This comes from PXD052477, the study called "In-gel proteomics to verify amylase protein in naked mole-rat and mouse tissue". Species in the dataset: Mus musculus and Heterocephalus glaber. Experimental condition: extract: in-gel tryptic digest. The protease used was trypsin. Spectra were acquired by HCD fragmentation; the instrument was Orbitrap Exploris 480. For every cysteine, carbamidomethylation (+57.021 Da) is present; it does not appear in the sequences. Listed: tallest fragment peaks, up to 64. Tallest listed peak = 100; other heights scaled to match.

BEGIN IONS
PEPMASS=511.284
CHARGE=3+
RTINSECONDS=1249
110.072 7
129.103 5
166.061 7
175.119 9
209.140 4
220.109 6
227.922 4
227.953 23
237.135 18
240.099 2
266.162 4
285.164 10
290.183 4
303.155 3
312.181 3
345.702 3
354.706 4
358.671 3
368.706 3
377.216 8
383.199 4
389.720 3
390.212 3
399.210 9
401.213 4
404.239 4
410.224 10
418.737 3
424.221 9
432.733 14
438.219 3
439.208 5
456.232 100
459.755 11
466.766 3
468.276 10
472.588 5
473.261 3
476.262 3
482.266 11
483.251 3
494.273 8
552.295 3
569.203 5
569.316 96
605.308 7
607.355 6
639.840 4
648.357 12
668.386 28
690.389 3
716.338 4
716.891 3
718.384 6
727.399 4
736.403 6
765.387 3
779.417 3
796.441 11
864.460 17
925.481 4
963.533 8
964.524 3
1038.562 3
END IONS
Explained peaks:
175.12	y1 +R
312.18	y2 +H
399.21	y3 +S
456.23	y4 +G
569.32	y5 +I
285.16	y5++
668.39	y6 +V
796.44	y7 +Q
925.48	y8 +E
1038.56	y9 +I
648.36	y11++ +KE
716.89	y12++ +H
237.14	b2 +VH
494.27	b4 +KE
607.36	b5 +I
736.40	b6 +E
368.71	b6++
864.46	b7 +Q
432.73	b7++
963.53	b8 +V
482.27	b8++
438.22	y4-H2O
439.21	y4-NH3
220.11	y4-NH3++
552.30	y5-NH3
779.42	y7-NH3
389.72	y7-H2O++
390.21	y7-NH3++
639.84	y11-NH3++
476.26	b4-H2O
718.38	b6-H2O
424.22	b7-NH3++
473.26	b8-H2O++
209.14	a2
266.16	internal HK
110.07	imm. H
Top hit: VHKEIEQVIGSHR
ID confidence: confident
Mods: none | Formula: C66H110N22O20 | Monoisotopic mass: 1530.8267 Da | Cleavages seen: 11 of 12 | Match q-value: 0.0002 | Neutral mass: 1530.830 Da | Order taken from the database: K3-E4